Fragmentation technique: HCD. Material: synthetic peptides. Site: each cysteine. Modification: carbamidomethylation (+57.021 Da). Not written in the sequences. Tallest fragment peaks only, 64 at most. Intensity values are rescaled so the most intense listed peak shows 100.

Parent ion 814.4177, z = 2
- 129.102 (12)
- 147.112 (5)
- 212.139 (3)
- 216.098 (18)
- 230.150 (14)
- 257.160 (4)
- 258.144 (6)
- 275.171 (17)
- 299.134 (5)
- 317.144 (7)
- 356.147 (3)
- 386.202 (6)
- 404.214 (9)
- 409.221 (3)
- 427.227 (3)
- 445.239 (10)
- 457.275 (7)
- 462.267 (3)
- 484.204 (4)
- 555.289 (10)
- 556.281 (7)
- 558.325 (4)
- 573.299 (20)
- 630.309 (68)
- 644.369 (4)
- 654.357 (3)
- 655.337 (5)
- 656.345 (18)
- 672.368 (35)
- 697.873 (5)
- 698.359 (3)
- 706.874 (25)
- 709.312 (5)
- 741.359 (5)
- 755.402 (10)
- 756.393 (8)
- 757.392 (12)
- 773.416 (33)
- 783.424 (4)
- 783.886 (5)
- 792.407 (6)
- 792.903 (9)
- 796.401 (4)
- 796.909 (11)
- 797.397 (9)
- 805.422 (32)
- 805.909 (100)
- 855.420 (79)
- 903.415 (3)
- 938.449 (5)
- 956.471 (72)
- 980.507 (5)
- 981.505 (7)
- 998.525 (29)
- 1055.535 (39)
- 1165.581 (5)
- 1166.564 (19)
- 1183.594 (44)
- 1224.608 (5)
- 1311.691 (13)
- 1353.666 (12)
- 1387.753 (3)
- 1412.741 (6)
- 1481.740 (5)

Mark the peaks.
129.102 y1-H2O, 147.112 y1, 212.139 int. TK-H2O, 216.098 b2, 230.150 int. TK, 257.160 y2-H2O, 258.144 y2-NH3, 275.171 y2, 299.134 b3-H2O, 317.144 b3, 356.147 int. PEE, 386.202 y3-H2O, 404.214 y3, 427.227 b4-H2O, 445.239 b4, 457.275 int. TKQV, 484.204 int. QPEE, 555.289 b5-H2O, 573.299 b5, 630.309 y5, 644.369 a6, 654.357 b6-H2O, 655.337 b6-NH3, 656.345 y11++, 672.368 b6, 697.873 y12-H2O++, 698.359 y12-NH3++, 706.874 y12++, 709.312 int. PQPEEQ, 741.359 b13++, 755.402 b7-H2O, 756.393 b7-NH3, 757.392 y13++, 773.416 b7, 805.422 p-H2O++, 805.909 p-NH3++, 855.420 y7, 938.449 y8-H2O, 956.471 y8, 980.507 b9-H2O, 981.505 b9-NH3, 998.525 b9, 1055.535 y9, 1165.581 y10-H2O, 1166.564 y10-NH3, 1183.594 y10, 1224.608 b11, 1311.691 y11, 1353.666 b12, 1412.741 y12, 1481.740 b13

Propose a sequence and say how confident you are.
NTTKQVTPQPEEQK (99%)

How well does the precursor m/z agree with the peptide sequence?
With a calculated m/z of 814.4179, the error comes to -0.3 ppm.